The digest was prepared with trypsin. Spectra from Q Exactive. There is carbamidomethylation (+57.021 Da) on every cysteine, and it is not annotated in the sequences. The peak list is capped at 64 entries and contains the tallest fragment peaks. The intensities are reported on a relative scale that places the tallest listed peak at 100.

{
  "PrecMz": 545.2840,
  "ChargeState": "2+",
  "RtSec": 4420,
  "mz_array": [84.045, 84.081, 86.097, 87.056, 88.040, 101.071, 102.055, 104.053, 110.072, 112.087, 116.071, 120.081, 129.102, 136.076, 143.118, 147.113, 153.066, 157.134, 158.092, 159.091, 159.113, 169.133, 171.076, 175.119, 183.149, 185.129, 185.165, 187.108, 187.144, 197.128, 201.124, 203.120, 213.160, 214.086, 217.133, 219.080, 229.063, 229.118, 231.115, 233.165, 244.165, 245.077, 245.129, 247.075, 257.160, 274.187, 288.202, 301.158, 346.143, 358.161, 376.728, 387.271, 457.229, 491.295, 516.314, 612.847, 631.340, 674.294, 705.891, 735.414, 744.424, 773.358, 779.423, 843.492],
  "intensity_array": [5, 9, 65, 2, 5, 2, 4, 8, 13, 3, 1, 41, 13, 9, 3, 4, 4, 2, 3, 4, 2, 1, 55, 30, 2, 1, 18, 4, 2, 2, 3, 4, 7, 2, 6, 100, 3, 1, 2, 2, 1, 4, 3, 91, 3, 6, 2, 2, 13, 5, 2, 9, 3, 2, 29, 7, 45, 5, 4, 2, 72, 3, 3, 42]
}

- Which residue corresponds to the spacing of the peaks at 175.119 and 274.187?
  For a gap of 99.068, the match is valine (V), with residue mass 99.068.

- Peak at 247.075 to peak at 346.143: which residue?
  Gap 99.068: valine (V), residue mass 99.068.

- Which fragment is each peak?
  * 175.12 = y1 +R
* 274.19 = y2 +V
* 387.27 = y3 +L
* 516.31 = y4 +E
* 631.34 = y5 +D
* 744.42 = y6 +L
* 843.49 = y7 +V
* 247.08 = b2 +DM
* 346.14 = b3 +V
* 158.09 = y1-NH3
* 257.16 = y2-NH3
* 229.06 = b2-H2O
* 88.04 = a1
* 219.08 = a2
* 185.17 = int VL-CO
* 201.12 = int LD-CO
* 203.12 = int MV-CO
* 213.16 = int VL
* 229.12 = int LD
* 231.12 = int MV
* 245.08 = int DE
* 358.16 = int LDE
* 457.23 = int VLDE
* 84.05 = immonium E-H2O
* 86.10 = immonium L/I
* 102.06 = immonium E
* 104.05 = immonium M
* 112.09 = immonium R-NH3

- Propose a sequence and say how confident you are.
  DMVLDELVR
Reliability: 99%

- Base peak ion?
  m/z 219.080 is labelled a2, which refers to the first 2 residues (DM), charge 1+, minus CO.

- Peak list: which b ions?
  b2 and b3.

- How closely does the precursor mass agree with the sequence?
  Error -0.1 ppm vs. calculated m/z 545.2841.